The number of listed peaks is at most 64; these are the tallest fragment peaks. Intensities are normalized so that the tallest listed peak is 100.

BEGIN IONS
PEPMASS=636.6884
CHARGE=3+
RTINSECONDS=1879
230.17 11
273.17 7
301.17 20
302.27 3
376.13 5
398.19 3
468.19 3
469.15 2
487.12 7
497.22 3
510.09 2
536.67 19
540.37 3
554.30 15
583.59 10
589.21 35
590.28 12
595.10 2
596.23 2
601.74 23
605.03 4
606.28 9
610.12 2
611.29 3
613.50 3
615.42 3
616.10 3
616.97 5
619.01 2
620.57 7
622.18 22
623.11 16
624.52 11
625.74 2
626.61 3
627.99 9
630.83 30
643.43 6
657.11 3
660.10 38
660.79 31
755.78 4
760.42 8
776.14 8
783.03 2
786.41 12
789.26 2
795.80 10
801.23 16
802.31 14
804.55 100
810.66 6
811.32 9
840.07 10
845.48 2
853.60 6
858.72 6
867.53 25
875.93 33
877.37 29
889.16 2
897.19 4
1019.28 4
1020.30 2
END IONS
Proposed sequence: [TMT6plex]-APPQPSGSRPDTVTLR (very strong)
Modifications: a TMT 6/10/11-plex tag on the N-terminus
Elemental formula: C79[13C]4H139N24[15N]O26
Error: +0.3 ppm
Matched intensity: 50%
Backbone bonds with an ion: 8 of 15
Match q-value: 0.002
Organism: Mus musculus
Order not fixed by the main ion series: P3-Q4, P5-R9, P10-D11, T12-V13
Peak annotations:
a1	273.17
b1	301.17
b2	398.19
y15^3	536.67
b9^2	554.30
y5	589.21
y5 iso1	590.28
b4-NH3	606.28
p-H2O^3	630.83
y12^2	643.43
b11^2	660.10
y14^2	755.78
b13^2	760.42
y7	801.23
y15^2	804.55
b14^2	811.32
b15^2	867.53

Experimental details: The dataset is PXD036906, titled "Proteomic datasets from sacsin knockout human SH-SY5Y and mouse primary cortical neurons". organism=Mus musculus. Proteolysis: trypsin. Method used for fragmentation: CID. MS2 resolution: low (0.5 m/z tolerance).